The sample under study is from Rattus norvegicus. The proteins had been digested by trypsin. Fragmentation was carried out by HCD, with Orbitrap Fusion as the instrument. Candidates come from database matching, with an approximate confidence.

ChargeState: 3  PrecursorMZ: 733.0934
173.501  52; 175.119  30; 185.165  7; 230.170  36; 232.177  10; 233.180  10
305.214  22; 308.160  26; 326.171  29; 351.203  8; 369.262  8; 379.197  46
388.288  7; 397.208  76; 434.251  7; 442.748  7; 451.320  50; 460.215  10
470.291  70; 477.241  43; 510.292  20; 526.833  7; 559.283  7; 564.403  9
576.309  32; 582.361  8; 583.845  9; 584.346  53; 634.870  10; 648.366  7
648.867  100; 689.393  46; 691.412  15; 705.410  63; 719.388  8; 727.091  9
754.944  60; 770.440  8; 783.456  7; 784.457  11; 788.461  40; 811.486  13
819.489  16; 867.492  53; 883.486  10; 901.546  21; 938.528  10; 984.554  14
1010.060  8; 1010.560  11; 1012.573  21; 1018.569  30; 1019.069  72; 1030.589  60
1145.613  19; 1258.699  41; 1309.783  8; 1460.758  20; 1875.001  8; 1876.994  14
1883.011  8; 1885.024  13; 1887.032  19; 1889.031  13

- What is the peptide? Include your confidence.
  (tmtpro)-K(tmtpro)SDIDEIVLVGGSTR
Reliability: near certain

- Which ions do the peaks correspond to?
    175.119 y1
  305.214 whole tag
  369.262 b1++
  460.215 y5-NH3
  470.291 b3++
  477.241 y5
  526.833 b4++
  559.283 y6-NH3
  576.309 y6
  584.346 b5++
  648.867 b6++
  689.393 y7
  705.410 b7++
  727.091 parent-H2O+++
  754.944 b8++
  788.461 y8
  811.486 b9++
  901.546 y9
  1012.573 y10-H2O
  1030.589 y10
  1145.613 y11
  1258.699 y12
  1460.758 y14

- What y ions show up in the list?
  y1, y5, y6, y7, y8, y9, y10, y11, y12 and y14.

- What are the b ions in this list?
  b1, b3, b4, b5, b6, b7, b8 and b9.